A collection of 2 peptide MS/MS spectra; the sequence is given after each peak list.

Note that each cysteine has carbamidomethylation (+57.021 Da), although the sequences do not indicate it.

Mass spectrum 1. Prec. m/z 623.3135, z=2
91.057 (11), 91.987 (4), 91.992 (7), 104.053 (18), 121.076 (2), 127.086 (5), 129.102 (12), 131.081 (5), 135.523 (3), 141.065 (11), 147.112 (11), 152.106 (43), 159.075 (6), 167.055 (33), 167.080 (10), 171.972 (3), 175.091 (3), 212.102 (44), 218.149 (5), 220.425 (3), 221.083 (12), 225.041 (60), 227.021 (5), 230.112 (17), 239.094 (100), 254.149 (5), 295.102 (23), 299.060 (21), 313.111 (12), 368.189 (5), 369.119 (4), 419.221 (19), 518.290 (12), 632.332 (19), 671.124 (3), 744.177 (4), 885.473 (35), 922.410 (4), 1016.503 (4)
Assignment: ASAMGK[+68.0262]NVSNAK
Match probability: 99%
Calculated mass: 1244.6183 Da; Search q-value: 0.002; Precursor neutral mass: 1244.612 Da
Labelled peaks: immonium M (104.053), y1-H2O (129.102), a2 (131.081), b2-H2O (141.065), y1 (147.112), b2 (159.075), b3-H2O (212.102), y2 (218.149), b3 (230.112), internal-GK[+68.0262]N (368.189), y4 (419.221), y5 (518.290), y6 (632.332), y8 (885.473)

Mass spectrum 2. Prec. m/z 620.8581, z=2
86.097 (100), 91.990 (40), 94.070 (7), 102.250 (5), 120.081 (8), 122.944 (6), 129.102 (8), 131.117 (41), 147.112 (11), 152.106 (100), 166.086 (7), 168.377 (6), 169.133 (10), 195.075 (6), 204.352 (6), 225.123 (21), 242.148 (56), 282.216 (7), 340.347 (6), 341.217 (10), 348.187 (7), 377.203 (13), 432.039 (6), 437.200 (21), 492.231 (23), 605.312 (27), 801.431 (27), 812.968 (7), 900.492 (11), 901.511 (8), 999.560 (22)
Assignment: IQVVK[+68.0262]IDTEK
Match probability: 99%
Calculated mass: 1239.7075 Da; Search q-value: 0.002; Precursor neutral mass: 1239.702 Da
Labelled peaks: immonium L/I (86.097), y1-H2O (129.102), y1 (147.112), b2-NH3 (225.123), b2 (242.148), b3 (341.217), y3 (377.203), y4 (492.231), y5 (605.312), y6 (801.431), y7 (900.492), y8 (999.560)

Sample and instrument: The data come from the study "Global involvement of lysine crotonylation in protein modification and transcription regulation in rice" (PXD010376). The specimen is from Oryza sativa. Survey of lysine crotonylation sites across the proteome of rice seedlings using anti-crotonyllysine antibody enrichment and nano-LC-MS/MS. A single discovery dataset without experimental groups. Leaf proteins urea-extracted, TCA precipitated, trypsin digested, high-pH reverse-phase fractionated into 8 fractions, crotonyl-lysine peptides enriched with antibody beads; nano-LC-MS/MS on Q Exactive, top-20 DDA. The digesting enzyme was trypsin. Measured on Q Exactive (HCD).